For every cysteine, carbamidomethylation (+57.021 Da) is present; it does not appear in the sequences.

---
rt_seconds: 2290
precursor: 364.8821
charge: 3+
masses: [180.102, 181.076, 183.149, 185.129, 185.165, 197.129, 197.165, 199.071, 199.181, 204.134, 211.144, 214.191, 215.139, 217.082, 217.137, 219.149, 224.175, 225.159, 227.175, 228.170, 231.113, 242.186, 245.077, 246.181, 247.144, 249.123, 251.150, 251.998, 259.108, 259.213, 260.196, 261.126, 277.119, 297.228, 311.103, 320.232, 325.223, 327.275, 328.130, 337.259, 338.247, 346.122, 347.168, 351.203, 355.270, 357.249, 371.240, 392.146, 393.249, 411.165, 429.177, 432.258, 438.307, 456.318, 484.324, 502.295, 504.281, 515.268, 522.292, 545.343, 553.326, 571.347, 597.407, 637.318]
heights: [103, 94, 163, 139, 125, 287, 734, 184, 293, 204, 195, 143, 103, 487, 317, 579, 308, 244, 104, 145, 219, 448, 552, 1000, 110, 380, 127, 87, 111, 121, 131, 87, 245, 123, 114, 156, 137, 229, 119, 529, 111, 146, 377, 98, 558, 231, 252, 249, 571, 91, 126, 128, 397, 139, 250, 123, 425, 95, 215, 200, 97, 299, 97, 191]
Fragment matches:
197.129: y3++
199.071: internal TD-H2O
199.181: internal LI-CO
214.191: a2
215.139: internal IT
217.082: internal TD
219.149: internal FV-CO
224.175: b2-H2O
225.159: b2-NH3
227.175: internal LI
228.170: y2-H2O
242.186: b2
245.077: internal DE
246.181: y2
247.144: internal FV
249.123: internal EF-CO
259.108: internal EF-H2O
277.119: internal EF
327.275: a3
337.259: b3-H2O
338.247: b3-NH3
346.122: internal TDE
355.270: b3
392.146: internal DEF
393.249: y3
438.307: b4-H2O
456.318: b4
504.281: y4-H2O
522.292: y4
571.347: b5
637.318: y5
Best candidate: KLITDEFVK
Confidence: 99%
Mods: none | Calculated mass: 1091.6227 Da | Mass error: +1.7 ppm | Matched intensity: 63% | Measured neutral mass: 1091.624 Da

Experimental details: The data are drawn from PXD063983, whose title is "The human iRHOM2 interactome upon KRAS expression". Sample source (organism): Homo sapiens. Anti-HA immunoprecipitation from DDM RIPA lysates; on-bead urea denaturation, TCEP/chloroacetamide, LysC/trypsin digest, HLB desalting; nanoLC C18 50 cm, 60 min gradient, Q Exactive DDA top10 HCD. Protein cleavage by trypsin. Fragmentation by HCD; spectra measured on Q Exactive.